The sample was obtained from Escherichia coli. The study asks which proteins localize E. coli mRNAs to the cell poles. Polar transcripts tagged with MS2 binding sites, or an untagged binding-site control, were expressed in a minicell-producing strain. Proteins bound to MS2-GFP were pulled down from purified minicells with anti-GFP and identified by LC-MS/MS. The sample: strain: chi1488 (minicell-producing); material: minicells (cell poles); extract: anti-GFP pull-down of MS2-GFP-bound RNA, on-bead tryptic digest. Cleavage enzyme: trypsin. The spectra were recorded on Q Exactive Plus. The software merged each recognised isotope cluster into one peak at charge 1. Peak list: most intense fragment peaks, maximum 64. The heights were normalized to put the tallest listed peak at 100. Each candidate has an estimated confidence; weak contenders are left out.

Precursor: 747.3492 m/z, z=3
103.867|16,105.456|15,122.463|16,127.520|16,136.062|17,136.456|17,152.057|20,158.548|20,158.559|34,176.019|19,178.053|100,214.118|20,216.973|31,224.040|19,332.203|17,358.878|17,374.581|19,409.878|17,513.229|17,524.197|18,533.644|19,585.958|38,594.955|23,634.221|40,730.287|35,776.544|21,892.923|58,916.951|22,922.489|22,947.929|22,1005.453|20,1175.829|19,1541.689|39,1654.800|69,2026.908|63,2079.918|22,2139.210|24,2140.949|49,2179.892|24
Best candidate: VNDQEISRGQFENAFNSER
Confidence: 60%
Next best: something else, probability 40%
Observed mass: 2239.026 Da
Marked peaks: [(1541.689, "y13"), (1654.800, "y14 +I"), (2026.908, "y17 +DQE"), (2140.949, "y18 +N"), (214.118, "b2 +VN"), (947.929, "y16-NH3^2"), (1005.453, "y17-NH3^2")]